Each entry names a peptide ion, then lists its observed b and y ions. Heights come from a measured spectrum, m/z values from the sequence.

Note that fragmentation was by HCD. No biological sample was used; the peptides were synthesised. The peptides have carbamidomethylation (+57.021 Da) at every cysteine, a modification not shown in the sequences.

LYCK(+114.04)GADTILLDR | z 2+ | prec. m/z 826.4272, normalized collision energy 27
(175.12 10%) [y1]
(277.15 11%) [b2]
(290.15 12%) [y2]
(403.23 14%) [y3]
(437.19 15%) [b3]
(516.31 21%) [y4]
(608.34 8%) [y10++]
(629.40 6%) [y5]
(679.32 21%) [b4]
(688.35 100%) [y11++]
(730.45 15%) [y6]
(736.34 3%) [b5]
(769.89 32%) [y12++]
(807.38 4%) [b6]
(845.47 21%) [y7]
(916.51 15%) [y8]
(922.41 4%) [b7]
(973.53 99%) [y9]
(1023.46 3%) [b8]
(1136.54 8%) [b9]
(1215.67 33%) [y10]
(1249.62 6%) [b10]
(1362.71 4%) [b11]
(1375.70 17%) [y11]
(1477.74 2%) [b12]

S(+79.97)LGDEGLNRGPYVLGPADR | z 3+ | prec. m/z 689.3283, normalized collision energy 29
(175.12 14%) [y1]
(229.62 6%) [y4++]
(258.13 2%) [y5++]
(281.09 8%) [b2]
(314.67 3%) [y6++]
(338.11 2%) [b3]
(458.24 23%) [y4]
(494.27 3%) [y9++]
(515.26 80%) [y5]
(600.83 5%) [y11++]
(628.34 51%) [y6]
(657.85 25%) [y12++]
(714.39 15%) [y13++]
(727.41 15%) [y7]
(742.90 92%) [y14++]
(807.42 60%) [y15++]
(864.94 89%) [y16++]
(890.47 6%) [y8]
(893.45 100%) [y17++]
(949.99 8%) [y18++]
(987.53 4%) [y9]
(1044.55 5%) [y10]

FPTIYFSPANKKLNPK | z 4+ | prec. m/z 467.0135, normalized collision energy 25
(147.11 1%) [y1]
(244.17 6%) [y2]
(245.13 2%) [b2]
(337.21 20%) [y9+++]
(346.18 4%) [b3]
(358.21 1%) [y3]
(366.22 7%) [y10+++]
(415.24 4%) [y11+++]
(421.27 3%) [y7++]
(456.78 7%) [y8++]
(459.26 13%) [b4]
(469.60 2%) [y12+++]
(471.29 1%) [y4]
(505.31 100%) [y9++]
(548.83 55%) [y10++]
(573.33 9%) [y15+++]
(599.39 2%) [y5]
(622.36 32%) [y11++]
(703.89 6%) [y12++]
(760.44 2%) [y13++]
(769.39 7%) [b6]
(841.53 1%) [y7]

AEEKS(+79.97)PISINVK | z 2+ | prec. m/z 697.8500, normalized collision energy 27
(147.11 51%) [y1]
(201.09 31%) [b2]
(246.18 18%) [y2]
(330.13 27%) [b3]
(360.22 32%) [y3]
(458.22 23%) [b4]
(473.31 16%) [y4]
(533.29 40%) [y9++]
(560.34 49%) [y5]
(575.26 12%) [b10++]
(597.81 40%) [y10++]
(624.80 7%) [b11++]
(625.22 13%) [b5]
(662.33 30%) [y11++]
(770.48 100%) [y7]
(835.36 23%) [b7]
(937.48 47%) [y8]
(1065.57 11%) [y9]
(1149.52 16%) [b10]
(1194.61 11%) [y10]
(1248.59 15%) [b11]

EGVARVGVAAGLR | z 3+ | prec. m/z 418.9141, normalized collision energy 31
(175.12 23%) [y1]
(187.07 6%) [b2]
(208.63 3%) [y4++]
(244.15 3%) [y5++]
(288.20 5%) [y2]
(345.22 62%) [y3]
(416.26 83%) [y4]
(449.78 19%) [y9++]
(485.30 63%) [y10++]
(487.30 100%) [y5]
(534.84 21%) [y11++]
(563.35 29%) [y12++]
(586.37 11%) [y6]
(643.39 14%) [y7]
(669.37 3%) [b7]
(742.46 4%) [y8]
(768.44 1%) [b8]

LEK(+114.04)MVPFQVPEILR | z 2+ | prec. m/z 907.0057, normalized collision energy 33
(175.12 3%) [y1]
(243.13 1%) [b2]
(288.20 1%) [y2]
(401.29 2%) [y3]
(485.27 10%) [b3]
(616.31 6%) [b4]
(627.38 13%) [y5]
(715.38 10%) [b5]
(726.45 4%) [y6]
(785.94 1%) [y12++]
(854.51 2%) [y7]
(1001.58 3%) [y8]
(1087.56 1%) [b8]
(1098.63 100%) [y9]
(1186.63 1%) [b9]
(1197.70 16%) [y10]
(1328.74 12%) [y11]

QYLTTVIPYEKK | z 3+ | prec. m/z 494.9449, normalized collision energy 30
(147.11 3%) [y1]
(275.21 10%) [y2]
(284.16 5%) [y4++]
(292.13 3%) [b2]
(332.69 31%) [y5++]
(389.23 4%) [y6++]
(404.25 5%) [y3]
(405.21 4%) [b3]
(489.29 2%) [y8++]
(506.26 2%) [b4]
(539.81 5%) [y9++]
(567.31 10%) [y4]
(596.35 2%) [y10++]
(607.31 4%) [b5]
(664.37 100%) [y5]
(706.38 6%) [b6]
(777.45 12%) [y6]
(876.52 5%) [y7]
(977.57 3%) [y8]

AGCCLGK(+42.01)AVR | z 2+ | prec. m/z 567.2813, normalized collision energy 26
(129.07 3%) [b2]
(175.12 20%) [y1]
(274.19 13%) [y2]
(289.10 25%) [b3]
(345.22 23%) [y3]
(423.24 6%) [y7++]
(449.13 7%) [b4]
(503.25 65%) [y8++]
(515.33 10%) [y4]
(531.76 14%) [y9++]
(562.21 9%) [b5]
(572.35 100%) [y5]
(685.44 53%) [y6]
(789.34 4%) [b7]
(845.47 71%) [y7]
(959.44 7%) [b9]
(1005.50 5%) [y8]
(1062.52 2%) [y9]

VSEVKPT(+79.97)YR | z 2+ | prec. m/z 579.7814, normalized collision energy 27
(175.12 19%) [y1]
(187.11 20%) [b2]
(316.15 64%) [b3]
(338.18 78%) [y2]
(415.22 37%) [b4]
(422.21 14%) [y6++]
(486.73 24%) [y7++]
(530.25 100%) [y8++]
(543.31 11%) [b5]
(616.25 44%) [y4]
(744.34 44%) [y5]
(843.41 28%) [y6]
(972.46 21%) [y7]
(1059.49 16%) [y8]

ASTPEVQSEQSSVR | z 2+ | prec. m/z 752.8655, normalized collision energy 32
(159.08 3%) [b2]
(175.12 9%) [y1]
(260.12 1%) [b3]
(274.19 3%) [y2]
(357.18 1%) [b4]
(361.22 6%) [y3]
(448.25 12%) [y4]
(460.73 2%) [y8++]
(486.22 3%) [b5]
(510.26 3%) [y9++]
(576.31 17%) [y5]
(585.29 1%) [b6]
(623.31 100%) [y11++]
(673.83 12%) [y12++]
(705.35 15%) [y6]
(792.38 57%) [y7]
(920.44 59%) [y8]
(1019.51 47%) [y9]
(1148.55 15%) [y10]
(1245.61 39%) [y11]
(1346.65 1%) [y12]

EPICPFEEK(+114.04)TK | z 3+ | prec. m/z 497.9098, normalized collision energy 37
(147.11 27%) [y1]
(227.10 3%) [b2]
(248.16 49%) [y2]
(448.23 3%) [y6++]
(490.30 75%) [y3]
(496.76 38%) [y7++]
(500.22 32%) [b4]
(576.77 10%) [y8++]
(597.27 10%) [b5]
(619.34 77%) [y4]
(744.34 5%) [b6]
(748.38 100%) [y5]
(895.45 67%) [y6]
(992.50 32%) [y7]

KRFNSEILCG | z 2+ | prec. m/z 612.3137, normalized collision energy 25
(236.07 87%) [y2]
(285.20 2%) [b2]
(349.15 26%) [y3]
(381.70 5%) [b6++]
(438.24 23%) [b7++]
(462.24 2%) [y4]
(494.78 31%) [b8++]
(546.31 3%) [b4]
(574.80 46%) [b9++]
(633.35 1%) [b5]
(762.39 16%) [b6]
(875.47 51%) [b7]
(988.56 100%) [b8]
(1095.53 2%) [y9]